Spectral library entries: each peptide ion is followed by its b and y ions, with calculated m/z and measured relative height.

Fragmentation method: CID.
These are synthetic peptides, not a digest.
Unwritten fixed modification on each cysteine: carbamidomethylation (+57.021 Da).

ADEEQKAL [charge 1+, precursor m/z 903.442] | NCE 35
316.114 20 b3
331.234 40 y3
445.157 100 b4
459.293 60 y4
573.215 320 b5
588.335 20 y5
701.310 220 b6
717.378 290 y6
772.347 999 b7

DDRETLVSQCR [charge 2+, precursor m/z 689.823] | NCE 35
387.162 10 b3
516.205 20 b4
550.240 70 y4
574.796 390 y9++
632.309 999 y10++
649.309 60 y5
730.337 20 b6
762.393 40 y6
829.405 60 b7
863.440 60 y7
916.437 10 b8
992.483 60 y8
1044.496 20 b9
1204.526 10 b10

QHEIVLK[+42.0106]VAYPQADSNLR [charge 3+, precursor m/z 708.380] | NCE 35
288.203 10 y2
402.246 20 y3
445.758 110 b7++
450.730 490 y8++
489.278 40 y4
495.293 130 b8++
508.251 30 b4
530.811 480 b9++
532.262 270 y9++
567.781 50 y10++
604.305 110 y5
607.320 20 b5
612.343 899 b10++
617.315 60 y11++
660.869 50 b11++
675.342 90 y6
720.404 20 b6
724.898 20 b12++
758.910 10 y13++
760.417 80 b13++
803.401 50 y7
808.444 10 y14++
817.930 40 b14++
861.446 30 b15++
890.509 40 b7
900.453 999 y8
918.468 40 b16++
975.010 20 b17++
989.578 50 b8
1060.615 130 b9
1063.517 200 y9
1134.554 100 y10
1223.678 160 b10
1233.622 30 y11

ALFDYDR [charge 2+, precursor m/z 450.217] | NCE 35
175.119 10 y1
185.128 240 b2
290.146 10 y2
332.197 60 b3
358.156 190 y5++
414.698 30 y6++
568.236 170 y4
715.305 999 y5

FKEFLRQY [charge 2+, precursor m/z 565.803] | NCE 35
182.081 20 y1
276.171 230 b2
310.140 10 y2
363.700 30 y5++
405.213 190 b3
411.237 10 b6++
466.241 240 y3
475.266 100 b7++
492.269 270 y7++
552.282 50 b4
579.325 150 y4
665.366 50 b5
726.393 430 y5
821.467 80 b6
855.436 999 y6
949.525 20 b7

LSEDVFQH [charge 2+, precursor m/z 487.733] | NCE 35
156.077 70 y1
201.123 390 b2
265.640 40 y4++
284.135 60 y2
330.166 90 b3
387.674 130 y6++
431.204 819 y3
445.193 190 b4
530.272 150 y4
544.261 210 b5
645.299 470 y5
691.330 70 b6
774.342 999 y6
819.388 50 b7
861.374 330 y7

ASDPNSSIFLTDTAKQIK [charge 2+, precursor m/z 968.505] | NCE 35
371.156 10 b4
388.255 10 y3
516.350 20 y4
587.388 20 y5
659.263 10 b7
688.435 100 y6
726.409 20 y13++
772.347 40 b8
783.430 10 y14++
803.462 60 y7
831.957 999 y15++
838.910 10 b16++
889.470 70 y16++
895.452 20 b17++
904.510 140 y8
919.416 40 b9
932.986 20 y17++
1017.594 100 y9
1032.500 30 b10
1133.547 10 b11
1164.662 250 y10
1248.574 20 b12
1277.746 70 y11
1364.778 50 y12
1451.810 30 y13
1676.813 10 b16

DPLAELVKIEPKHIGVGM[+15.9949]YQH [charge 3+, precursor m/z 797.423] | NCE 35
326.171 100 b3
397.208 125 b4
447.199 25 y3
526.251 175 b5
529.248 300 y9++
593.295 25 y10++
594.234 50 y4
639.335 300 b6
641.822 350 y11++
651.255 200 y5
667.390 25 b12++
706.343 50 y12++
735.919 75 b13++
738.403 600 b7
750.324 100 y6
762.885 175 y13++
807.345 450 y7
820.972 25 b15++
826.932 350 y14++
866.498 50 b8
870.506 175 b16++
876.467 400 y15++
899.017 25 b17++
920.429 375 y8
933.009 375 y16++
972.535 25 b18++
979.582 175 b9
997.530 575 y17++
1033.049 600 y18++
1054.066 100 b19++
1057.488 175 y9
1089.591 125 y19++
1108.625 474 b10
1118.096 999 b20++
1282.636 75 y11
1333.773 150 b12

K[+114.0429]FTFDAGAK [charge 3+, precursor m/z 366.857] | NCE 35
147.113 40 y1
173.608 70 y4++
195.610 20 b2++
218.150 20 y2
231.121 90 y5++
246.134 110 b3++
275.171 160 y3
304.656 100 y6++
319.668 50 b4++
346.208 999 y4
355.179 589 y7++
377.182 90 b5++
390.214 490 b2
412.701 110 b6++
428.714 30 y8++
441.211 20 b7++
461.235 220 y5
476.730 20 b8++
491.261 140 b3
608.304 190 y6
638.330 20 b4
709.352 20 y7
753.357 20 b5

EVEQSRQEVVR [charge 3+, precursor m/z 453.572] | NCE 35
175.119 21 y1
229.118 11 b2
274.187 96 y2
315.682 64 y5++
365.180 21 b6++
373.256 213 y3
393.733 244 y6++
429.209 32 b7++
437.249 999 y7++
493.731 42 b8++
501.278 510 y8++
502.298 223 y4
565.799 170 y9++
630.357 149 y5

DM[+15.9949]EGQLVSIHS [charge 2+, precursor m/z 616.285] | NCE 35
243.109 100 y2
263.070 90 b2
271.650 40 y5++
328.192 30 y6++
356.193 50 y3
392.112 80 b3
443.225 999 y4
449.134 40 b4
485.254 50 y9++
542.293 370 y5
558.771 90 y10++
563.763 230 b10++
577.192 160 b5
655.377 220 y6
690.276 180 b6
783.436 60 y7
789.345 689 b7
840.457 210 y8
876.377 40 b8
969.500 270 y9
989.461 50 b9

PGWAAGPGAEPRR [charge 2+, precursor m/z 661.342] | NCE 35
331.220 22 y2
341.161 333 b3
343.191 22 y6++
391.717 44 y7++
412.198 444 b4
420.228 89 y8++
428.273 999 y3
455.746 244 y9++
483.235 289 b5
491.265 200 y10++
540.257 311 b6
557.315 89 y4
574.286 111 b12++
584.305 266 y11++
612.815 266 y12++
637.309 155 b7
685.374 22 y6
694.331 44 b8
765.368 488 b9
782.427 289 y7
839.448 377 y8
894.410 955 b10
910.485 155 y9
981.522 67 y10
991.463 22 b11
1147.564 400 b12